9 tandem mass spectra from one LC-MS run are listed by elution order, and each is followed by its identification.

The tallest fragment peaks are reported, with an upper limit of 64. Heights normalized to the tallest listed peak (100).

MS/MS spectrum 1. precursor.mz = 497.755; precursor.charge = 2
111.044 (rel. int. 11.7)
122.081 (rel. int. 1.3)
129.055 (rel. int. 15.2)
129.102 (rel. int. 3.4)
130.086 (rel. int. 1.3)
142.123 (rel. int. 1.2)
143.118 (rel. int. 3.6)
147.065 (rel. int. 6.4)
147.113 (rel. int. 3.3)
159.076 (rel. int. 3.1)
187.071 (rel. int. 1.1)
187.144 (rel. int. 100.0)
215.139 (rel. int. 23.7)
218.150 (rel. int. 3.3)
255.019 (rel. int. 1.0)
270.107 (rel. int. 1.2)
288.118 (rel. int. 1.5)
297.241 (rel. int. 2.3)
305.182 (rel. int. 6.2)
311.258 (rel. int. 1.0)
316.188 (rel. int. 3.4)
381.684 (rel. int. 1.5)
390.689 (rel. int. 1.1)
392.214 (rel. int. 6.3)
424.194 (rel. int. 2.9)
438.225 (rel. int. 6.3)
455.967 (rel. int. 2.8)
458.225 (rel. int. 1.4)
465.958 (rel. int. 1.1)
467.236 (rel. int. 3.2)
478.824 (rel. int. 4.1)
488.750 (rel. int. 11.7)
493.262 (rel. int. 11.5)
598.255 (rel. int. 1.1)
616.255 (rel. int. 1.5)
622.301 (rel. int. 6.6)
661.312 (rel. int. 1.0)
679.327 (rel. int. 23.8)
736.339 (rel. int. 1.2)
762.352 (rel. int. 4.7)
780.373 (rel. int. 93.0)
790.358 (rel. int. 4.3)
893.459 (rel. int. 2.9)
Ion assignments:
y1 147.11
y2 218.15
y3 305.18
y4 392.21
y5 493.26
y6 622.30
y7 679.33
y8 780.37
y8(2+) 390.69
y9 893.46
b2 215.14
b3 316.19
y1-H2O 129.10
y1-NH3 130.09
y7-H2O 661.31
y8-H2O(2+) 381.68
y9-H2O(2+) 438.23
a2 187.14
prec-H2O(2+) 488.75
int TG 159.08
int GE 187.07
int TGE-H2O 270.11
int TGE 288.12
Peptide: TLTGETSSAK [99%]
Mods: none
Theoretical neutral mass: 993.4979 Da
Precursor neutral mass: 993.495 Da

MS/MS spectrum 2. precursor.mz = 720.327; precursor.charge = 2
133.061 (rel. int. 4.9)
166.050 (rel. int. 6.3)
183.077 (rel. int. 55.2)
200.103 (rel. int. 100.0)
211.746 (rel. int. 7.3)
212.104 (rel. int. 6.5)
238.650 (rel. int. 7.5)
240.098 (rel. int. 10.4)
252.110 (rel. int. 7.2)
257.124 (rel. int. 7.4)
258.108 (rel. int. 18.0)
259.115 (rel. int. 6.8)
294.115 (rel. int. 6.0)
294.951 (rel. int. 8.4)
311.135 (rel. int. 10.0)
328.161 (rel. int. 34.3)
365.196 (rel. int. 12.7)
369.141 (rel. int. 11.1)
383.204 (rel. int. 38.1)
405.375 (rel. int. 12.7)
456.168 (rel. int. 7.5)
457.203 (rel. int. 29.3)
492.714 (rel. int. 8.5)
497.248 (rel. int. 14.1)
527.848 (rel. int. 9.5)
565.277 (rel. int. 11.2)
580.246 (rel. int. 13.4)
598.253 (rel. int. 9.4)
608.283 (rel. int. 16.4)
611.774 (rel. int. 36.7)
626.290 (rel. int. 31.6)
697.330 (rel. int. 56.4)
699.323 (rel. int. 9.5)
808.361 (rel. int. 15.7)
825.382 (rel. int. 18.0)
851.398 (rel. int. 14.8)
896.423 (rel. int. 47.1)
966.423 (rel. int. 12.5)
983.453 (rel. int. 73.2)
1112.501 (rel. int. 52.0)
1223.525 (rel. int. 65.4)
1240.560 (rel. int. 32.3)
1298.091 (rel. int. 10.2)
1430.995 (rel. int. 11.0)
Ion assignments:
y1 133.06
y3 383.20
y4 497.25
y5 626.29
y6 697.33
y7 825.38
y8 896.42
y9 983.45
y10 1112.50
y11 1240.56
b2 200.10
b3 328.16
b4 457.20
y3-H2O 365.20
y5-H2O 608.28
y7-NH3 808.36
y9-NH3 966.42
y11-NH3 1223.53
y11-H2O(2+) 611.77
b2-NH3 183.08
b3-NH3 311.14
b6-NH3 598.25
int QE-H2O 240.10
int NH 252.11
int QQ 257.12
int QE 258.11
Peptide: AQQESAQAENHLN [99%]
Mods: none
Theoretical neutral mass: 1438.6437 Da
Precursor neutral mass: 1438.639 Da

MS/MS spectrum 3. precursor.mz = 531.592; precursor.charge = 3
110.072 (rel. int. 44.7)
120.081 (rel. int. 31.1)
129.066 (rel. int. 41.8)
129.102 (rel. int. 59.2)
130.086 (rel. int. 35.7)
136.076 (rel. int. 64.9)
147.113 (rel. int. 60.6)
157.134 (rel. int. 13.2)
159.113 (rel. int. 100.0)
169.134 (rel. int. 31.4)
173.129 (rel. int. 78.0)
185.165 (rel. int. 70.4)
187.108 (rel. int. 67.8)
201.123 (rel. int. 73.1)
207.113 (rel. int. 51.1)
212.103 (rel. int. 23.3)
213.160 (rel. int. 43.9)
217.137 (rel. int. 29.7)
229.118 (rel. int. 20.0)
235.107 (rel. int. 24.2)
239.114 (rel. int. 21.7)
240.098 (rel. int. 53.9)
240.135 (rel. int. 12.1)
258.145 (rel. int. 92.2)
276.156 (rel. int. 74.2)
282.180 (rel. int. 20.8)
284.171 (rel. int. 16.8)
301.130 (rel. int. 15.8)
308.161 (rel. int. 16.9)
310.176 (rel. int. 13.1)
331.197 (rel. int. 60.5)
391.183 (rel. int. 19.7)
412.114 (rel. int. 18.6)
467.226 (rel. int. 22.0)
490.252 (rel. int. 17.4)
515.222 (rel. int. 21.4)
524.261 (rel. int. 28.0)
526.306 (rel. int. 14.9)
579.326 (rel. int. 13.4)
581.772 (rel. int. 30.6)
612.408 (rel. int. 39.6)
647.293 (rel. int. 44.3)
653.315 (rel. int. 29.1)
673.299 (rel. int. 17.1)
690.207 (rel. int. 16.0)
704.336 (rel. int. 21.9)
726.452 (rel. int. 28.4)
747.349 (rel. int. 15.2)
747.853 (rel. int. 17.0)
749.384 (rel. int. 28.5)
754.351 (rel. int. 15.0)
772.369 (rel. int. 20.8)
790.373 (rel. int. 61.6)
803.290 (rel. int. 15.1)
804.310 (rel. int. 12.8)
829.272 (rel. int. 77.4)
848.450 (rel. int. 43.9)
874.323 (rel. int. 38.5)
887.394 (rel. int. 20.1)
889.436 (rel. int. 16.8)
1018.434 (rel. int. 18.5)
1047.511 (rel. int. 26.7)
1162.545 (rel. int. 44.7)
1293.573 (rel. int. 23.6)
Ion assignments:
y1 147.11
y2 276.16
y3 391.18
y4 490.25
y5 653.32
y6 790.37
y7 889.44
y9 1047.51
y9(2+) 524.26
y10 1162.55
y10(2+) 581.77
y11 1293.57
y11(2+) 647.29
y13(2+) 747.35
b2 187.11
b7 704.34
y1-H2O 129.10
y1-NH3 130.09
y2-H2O 258.15
y6-H2O 772.37
b3-H2O 282.18
a2 159.11
int SL-CO 173.13
int SL 201.12
int HY 301.13
int HYVD 515.22
Imm-H 110.07
Imm-Y 136.08
y13(2+) isotope 747.85
Peptide: VSLMDGTVHYVDEK [99%]
Mods: none
Theoretical neutral mass: 1591.7552 Da
Precursor neutral mass: 1591.754 Da

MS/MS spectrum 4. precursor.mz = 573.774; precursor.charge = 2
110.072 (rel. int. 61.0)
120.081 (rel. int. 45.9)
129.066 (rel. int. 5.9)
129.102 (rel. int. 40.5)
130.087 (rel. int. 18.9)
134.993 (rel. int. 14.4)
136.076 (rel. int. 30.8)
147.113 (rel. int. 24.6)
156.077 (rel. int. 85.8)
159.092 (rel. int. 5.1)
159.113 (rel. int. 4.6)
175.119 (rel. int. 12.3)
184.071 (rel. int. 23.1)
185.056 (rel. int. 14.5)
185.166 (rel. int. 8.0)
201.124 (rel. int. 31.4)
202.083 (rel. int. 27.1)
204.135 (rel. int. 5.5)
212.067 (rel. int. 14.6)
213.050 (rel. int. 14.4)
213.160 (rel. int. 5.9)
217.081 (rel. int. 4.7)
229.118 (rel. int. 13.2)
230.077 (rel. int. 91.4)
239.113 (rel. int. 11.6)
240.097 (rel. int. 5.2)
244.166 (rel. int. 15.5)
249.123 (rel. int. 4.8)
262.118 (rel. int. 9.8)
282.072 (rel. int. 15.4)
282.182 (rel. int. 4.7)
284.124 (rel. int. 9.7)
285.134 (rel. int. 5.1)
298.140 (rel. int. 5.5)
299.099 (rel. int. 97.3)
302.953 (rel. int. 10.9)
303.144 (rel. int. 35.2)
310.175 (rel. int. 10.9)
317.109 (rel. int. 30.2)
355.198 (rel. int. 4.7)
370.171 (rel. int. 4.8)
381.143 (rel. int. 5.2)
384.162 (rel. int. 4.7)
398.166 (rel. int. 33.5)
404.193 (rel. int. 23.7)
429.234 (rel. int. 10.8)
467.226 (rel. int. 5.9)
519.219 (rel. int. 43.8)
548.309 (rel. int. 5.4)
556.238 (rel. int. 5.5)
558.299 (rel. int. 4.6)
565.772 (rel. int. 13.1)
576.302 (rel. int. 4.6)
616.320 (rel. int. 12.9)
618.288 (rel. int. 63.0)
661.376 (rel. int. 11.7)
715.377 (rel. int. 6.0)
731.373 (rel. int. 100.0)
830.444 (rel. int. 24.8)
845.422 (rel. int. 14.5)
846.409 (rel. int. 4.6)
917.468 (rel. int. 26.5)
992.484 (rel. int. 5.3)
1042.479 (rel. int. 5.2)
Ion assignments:
y1 156.08
y2 303.14
y3 404.19
y4 519.22
y5 618.29
y6 731.37
y7 830.44
y8 917.47
b2 230.08
b3 317.11
y2-H2O 285.13
b2-H2O 212.07
b2-NH3 213.05
b3-H2O 299.10
b4-H2O 398.17
a2 202.08
int VI-CO 185.17
int VI 213.16
int DT 217.08
int TF 249.12
int IVDT 429.23
Imm-H 110.07
Imm-F 120.08
Peptide: NDSVIVDTFH [99%]
Mods: none
Theoretical neutral mass: 1145.5353 Da
Precursor neutral mass: 1145.533 Da

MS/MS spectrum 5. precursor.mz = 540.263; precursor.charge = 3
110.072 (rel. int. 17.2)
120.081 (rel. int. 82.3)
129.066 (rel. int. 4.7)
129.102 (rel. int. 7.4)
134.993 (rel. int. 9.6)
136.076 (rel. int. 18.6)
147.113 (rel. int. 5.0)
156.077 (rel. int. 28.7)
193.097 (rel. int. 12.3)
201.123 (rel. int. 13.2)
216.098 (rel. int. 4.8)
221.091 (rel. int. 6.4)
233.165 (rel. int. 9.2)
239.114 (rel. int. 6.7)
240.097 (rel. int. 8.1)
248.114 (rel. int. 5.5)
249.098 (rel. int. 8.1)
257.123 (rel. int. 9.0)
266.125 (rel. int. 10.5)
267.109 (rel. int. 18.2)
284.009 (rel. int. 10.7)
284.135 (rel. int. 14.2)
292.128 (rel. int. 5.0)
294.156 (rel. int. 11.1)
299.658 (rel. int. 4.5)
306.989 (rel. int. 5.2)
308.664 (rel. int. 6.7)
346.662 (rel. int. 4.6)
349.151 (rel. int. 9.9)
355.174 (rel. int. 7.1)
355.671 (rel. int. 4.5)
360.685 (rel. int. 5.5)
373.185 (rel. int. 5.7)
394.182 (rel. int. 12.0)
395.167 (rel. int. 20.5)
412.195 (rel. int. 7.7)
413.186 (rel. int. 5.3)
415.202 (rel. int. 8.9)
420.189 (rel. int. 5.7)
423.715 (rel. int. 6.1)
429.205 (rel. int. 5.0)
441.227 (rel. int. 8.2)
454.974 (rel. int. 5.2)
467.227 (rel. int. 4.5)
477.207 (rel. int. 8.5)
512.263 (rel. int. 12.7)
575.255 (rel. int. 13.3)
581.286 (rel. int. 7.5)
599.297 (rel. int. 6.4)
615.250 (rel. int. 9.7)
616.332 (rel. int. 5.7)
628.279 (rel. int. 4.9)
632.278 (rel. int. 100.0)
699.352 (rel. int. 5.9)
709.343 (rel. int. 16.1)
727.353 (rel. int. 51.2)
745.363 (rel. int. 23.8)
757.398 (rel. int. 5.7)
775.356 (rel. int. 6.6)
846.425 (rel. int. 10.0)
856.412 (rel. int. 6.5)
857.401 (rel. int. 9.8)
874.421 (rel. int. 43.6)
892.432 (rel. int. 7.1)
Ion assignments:
y1 156.08
y2 284.14
y3 412.20
y4 575.26
y5 632.28
y6 745.36
y6(2+) 373.19
y7 892.43
b3 294.16
b4 441.23
b5 512.26
b6 599.30
b7 727.35
b8 874.42
y2-H2O 266.13
y2-NH3 267.11
y3-H2O 394.18
y3-NH3 395.17
y5-NH3 615.25
b6-H2O 581.29
b7-H2O 709.34
b7-H2O(2+) 355.17
b8-H2O 856.41
b8-NH3 857.40
b8-NH3(2+) 429.21
a2 129.10
a8 846.43
int GY-CO 193.10
int SQ 216.10
int GY 221.09
int QQ 257.12
int YQ 292.13
int GYQ 349.15
int YQQ 420.19
int GYQQ 477.21
Imm-H 110.07
Imm-F 120.08
Imm-Y 136.08
Peptide: VGHFASQFLGYQQH [99%]
Mods: none
Theoretical neutral mass: 1617.7688 Da
Precursor neutral mass: 1617.767 Da

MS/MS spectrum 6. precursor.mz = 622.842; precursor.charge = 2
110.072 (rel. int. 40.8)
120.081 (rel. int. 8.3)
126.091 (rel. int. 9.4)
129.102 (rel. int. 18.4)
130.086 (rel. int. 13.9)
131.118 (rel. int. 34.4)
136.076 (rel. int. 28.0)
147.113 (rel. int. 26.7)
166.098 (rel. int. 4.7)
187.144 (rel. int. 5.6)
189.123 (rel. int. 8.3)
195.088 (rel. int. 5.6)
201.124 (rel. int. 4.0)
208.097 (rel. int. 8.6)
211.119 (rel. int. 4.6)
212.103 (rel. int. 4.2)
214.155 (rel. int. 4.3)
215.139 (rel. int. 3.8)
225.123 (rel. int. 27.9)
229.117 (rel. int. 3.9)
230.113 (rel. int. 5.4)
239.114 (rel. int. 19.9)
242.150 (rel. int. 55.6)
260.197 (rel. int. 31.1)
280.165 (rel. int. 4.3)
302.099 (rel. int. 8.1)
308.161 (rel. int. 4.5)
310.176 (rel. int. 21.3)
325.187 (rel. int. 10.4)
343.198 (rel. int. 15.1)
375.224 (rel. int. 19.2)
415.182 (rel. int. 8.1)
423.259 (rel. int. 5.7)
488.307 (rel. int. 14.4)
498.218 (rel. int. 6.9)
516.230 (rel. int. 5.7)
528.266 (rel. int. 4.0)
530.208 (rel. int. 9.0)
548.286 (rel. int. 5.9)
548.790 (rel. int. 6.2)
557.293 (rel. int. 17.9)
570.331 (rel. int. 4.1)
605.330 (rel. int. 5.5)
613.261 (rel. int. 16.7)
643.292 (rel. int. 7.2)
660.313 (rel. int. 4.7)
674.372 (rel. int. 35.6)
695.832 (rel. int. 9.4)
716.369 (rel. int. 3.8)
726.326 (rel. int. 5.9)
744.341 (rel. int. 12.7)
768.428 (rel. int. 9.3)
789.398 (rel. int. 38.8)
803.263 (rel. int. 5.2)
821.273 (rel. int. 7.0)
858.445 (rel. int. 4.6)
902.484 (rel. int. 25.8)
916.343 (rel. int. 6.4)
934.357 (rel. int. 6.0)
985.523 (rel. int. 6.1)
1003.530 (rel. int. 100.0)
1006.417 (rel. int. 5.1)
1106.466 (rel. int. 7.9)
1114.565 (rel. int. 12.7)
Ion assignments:
y1 147.11
y2 260.20
y3 375.22
y4 488.31
y6 674.37
y7 789.40
y8 902.48
y9 1003.53
b2 242.15
b3 343.20
y1-H2O 129.10
y1-NH3 130.09
y9-H2O 985.52
y10-NH3 1114.57
y10-H2O(2+) 557.29
b2-NH3 225.12
b3-H2O 325.19
a2 214.16
int TL-CO 187.14
int LD-CO 201.12
int QT-H2O 212.10
int TL 215.14
int LD 229.12
int QT 230.11
int DGE 302.10
int LDGE 415.18
Peptide: IQTLDGEIDLK [99%]
Mods: none
Theoretical neutral mass: 1243.6660 Da
Precursor neutral mass: 1243.669 Da

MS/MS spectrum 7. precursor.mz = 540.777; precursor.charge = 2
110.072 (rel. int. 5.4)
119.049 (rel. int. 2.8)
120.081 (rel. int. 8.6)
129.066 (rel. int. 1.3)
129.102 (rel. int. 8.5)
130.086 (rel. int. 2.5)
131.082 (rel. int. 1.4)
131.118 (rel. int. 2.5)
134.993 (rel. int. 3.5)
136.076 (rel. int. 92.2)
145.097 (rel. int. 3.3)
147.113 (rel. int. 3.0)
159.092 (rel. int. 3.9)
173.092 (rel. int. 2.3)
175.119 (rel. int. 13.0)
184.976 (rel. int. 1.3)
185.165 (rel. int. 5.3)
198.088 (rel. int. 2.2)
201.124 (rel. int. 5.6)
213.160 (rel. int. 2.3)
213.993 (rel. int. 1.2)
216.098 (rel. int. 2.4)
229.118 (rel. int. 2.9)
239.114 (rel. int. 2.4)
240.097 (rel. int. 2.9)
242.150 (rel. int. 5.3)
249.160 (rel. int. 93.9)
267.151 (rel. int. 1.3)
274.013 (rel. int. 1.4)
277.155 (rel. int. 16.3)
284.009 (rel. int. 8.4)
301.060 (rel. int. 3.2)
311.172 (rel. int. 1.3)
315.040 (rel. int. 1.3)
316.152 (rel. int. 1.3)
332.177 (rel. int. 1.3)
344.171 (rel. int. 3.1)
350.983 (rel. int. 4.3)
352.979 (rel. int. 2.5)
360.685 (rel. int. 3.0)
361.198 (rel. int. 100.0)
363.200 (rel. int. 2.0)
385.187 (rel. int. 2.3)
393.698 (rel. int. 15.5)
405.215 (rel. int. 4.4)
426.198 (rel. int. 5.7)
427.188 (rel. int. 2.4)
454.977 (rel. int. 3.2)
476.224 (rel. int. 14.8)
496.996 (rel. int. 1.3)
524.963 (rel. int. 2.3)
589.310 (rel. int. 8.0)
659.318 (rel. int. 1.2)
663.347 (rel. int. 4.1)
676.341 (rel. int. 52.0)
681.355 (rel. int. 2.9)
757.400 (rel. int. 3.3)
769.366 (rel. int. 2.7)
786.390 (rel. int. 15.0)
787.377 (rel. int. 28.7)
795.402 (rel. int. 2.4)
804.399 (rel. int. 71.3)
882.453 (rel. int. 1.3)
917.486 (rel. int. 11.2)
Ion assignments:
y1 175.12
y2 361.20
y3 476.22
y4 589.31
y5 676.34
y6 804.40
y7 917.49
b2 277.16
b3 405.22
y2-NH3 344.17
y5-NH3 659.32
y6-H2O 786.39
y6-NH3 787.38
y6-H2O(2+) 393.70
a2 249.16
int QS-H2O 198.09
int SL 201.12
int QS 216.10
int LD 229.12
int LQ 242.15
int SLD 316.15
Imm-Y 136.08
Imm-W 159.09
Peptide: YLQSLDWR [99%]
Mods: none
Theoretical neutral mass: 1079.5400 Da
Precursor neutral mass: 1079.539 Da

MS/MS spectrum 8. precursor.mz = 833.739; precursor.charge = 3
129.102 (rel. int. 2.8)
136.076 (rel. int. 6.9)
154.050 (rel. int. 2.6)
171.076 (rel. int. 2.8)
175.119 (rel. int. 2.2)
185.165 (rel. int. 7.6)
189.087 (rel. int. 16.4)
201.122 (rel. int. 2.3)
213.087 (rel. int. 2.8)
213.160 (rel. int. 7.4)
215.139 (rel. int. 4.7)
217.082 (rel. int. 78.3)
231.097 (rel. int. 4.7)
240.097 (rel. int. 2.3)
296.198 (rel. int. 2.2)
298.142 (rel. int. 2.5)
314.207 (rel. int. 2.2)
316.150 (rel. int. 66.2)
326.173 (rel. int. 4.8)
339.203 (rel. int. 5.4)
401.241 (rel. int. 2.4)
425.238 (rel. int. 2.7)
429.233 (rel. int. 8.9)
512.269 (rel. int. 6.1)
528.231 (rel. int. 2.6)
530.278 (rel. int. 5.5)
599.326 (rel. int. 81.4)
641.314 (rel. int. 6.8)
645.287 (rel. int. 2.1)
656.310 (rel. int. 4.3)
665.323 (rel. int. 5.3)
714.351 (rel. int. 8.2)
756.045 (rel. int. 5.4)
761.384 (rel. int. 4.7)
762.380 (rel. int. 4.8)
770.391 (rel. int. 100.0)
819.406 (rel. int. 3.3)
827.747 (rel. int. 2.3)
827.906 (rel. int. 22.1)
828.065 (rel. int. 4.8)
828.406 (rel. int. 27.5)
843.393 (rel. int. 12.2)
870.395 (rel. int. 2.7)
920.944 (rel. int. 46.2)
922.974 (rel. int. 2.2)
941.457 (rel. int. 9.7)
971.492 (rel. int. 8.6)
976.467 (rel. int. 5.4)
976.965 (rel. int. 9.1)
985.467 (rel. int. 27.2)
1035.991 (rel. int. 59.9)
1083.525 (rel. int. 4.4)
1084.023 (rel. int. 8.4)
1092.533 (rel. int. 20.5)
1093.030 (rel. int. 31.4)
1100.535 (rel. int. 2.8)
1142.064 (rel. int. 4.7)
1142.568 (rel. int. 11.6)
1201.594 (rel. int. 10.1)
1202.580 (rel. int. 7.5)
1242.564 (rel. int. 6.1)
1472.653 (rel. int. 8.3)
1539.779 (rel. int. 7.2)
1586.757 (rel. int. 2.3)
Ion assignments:
y1 175.12
y6 599.33
y7 714.35
y8 843.39
y9 971.49
y10 1100.54
y12(2+) 665.32
y14 1539.78
y14(2+) 770.39
y15(2+) 827.91
y16(2+) 920.94
y17(2+) 985.47
y18(2+) 1035.99
y19(2+) 1092.53
y20(2+) 1142.06
b2 217.08
b3 316.15
b4 429.23
b5 530.28
y14-H2O(2+) 761.38
y17-H2O(2+) 976.47
y19-NH3(2+) 1084.02
b3-H2O 298.14
b5-H2O 512.27
b6-H2O 641.31
a2 189.09
a4 401.24
prec-NH3(3+) 828.07
int VL-CO 185.17
int DP 213.09
int VL 213.16
int LT 215.14
int TE 231.10
int VLT-H2O 296.20
int VLT 314.21
int DPL 326.17
int PLQ 339.20
y15(2+) isotope 828.41
y17-H2O(2+) isotope 976.97
y19(2+) isotope 1093.03
y20(2+) isotope 1142.57
Peptide: SEVLTEWDPLQTEKEDPAGQAR [99%]
Mods: none
Theoretical neutral mass: 2498.1925 Da
Precursor neutral mass: 2498.195 Da

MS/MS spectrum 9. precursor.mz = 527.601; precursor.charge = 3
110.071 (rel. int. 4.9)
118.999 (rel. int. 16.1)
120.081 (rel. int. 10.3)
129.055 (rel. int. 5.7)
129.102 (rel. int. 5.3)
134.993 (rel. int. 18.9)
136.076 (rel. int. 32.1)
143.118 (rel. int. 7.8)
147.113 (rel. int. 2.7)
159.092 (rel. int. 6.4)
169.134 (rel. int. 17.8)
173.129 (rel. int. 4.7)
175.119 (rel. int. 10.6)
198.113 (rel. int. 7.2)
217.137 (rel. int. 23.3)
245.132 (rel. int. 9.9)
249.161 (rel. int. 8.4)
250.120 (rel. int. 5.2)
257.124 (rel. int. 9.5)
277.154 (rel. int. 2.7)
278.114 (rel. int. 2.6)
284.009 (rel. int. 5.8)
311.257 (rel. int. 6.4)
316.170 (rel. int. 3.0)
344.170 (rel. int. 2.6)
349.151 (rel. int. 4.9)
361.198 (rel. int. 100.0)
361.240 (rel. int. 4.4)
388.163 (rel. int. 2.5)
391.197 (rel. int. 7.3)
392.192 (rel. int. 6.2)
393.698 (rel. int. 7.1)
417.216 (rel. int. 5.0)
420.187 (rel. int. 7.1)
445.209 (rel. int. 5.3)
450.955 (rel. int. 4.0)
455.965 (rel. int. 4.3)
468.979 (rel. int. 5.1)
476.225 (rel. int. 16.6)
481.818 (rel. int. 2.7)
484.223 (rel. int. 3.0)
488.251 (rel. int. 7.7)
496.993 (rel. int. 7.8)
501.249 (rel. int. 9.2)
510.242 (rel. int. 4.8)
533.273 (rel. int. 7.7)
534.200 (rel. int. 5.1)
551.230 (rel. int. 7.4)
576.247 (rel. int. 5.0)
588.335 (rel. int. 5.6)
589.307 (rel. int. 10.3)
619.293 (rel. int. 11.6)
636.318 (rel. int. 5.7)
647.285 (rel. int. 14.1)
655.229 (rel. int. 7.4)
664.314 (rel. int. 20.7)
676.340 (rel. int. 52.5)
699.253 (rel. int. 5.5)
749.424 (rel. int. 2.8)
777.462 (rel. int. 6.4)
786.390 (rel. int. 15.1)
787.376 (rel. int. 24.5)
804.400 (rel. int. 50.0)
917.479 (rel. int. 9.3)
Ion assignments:
y1 175.12
y2 361.20
y3 476.23
y4 589.31
y5 676.34
y6 804.40
y7 917.48
b2 245.13
b3 316.17
b5 501.25
b6 664.31
y2-NH3 344.17
y6-H2O 786.39
y6-NH3 787.38
y6-H2O(2+) 393.70
b5-NH3 484.22
b6-NH3 647.29
a2 217.14
a6 636.32
int YL-CO 249.16
int NY-CO 250.12
int AAN 257.12
int YL 277.15
int NY 278.11
int ANY 349.15
int MAAN 388.16
int NYL 391.20
int AANY 420.19
Imm-Y 136.08
Imm-W 159.09
Peptide: IMAANYLQSLDWR [99%]
Mods: none
Theoretical neutral mass: 1579.7817 Da
Precursor neutral mass: 1579.781 Da

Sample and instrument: Organism(s): Homo sapiens. Peptide fragmentation: HCD.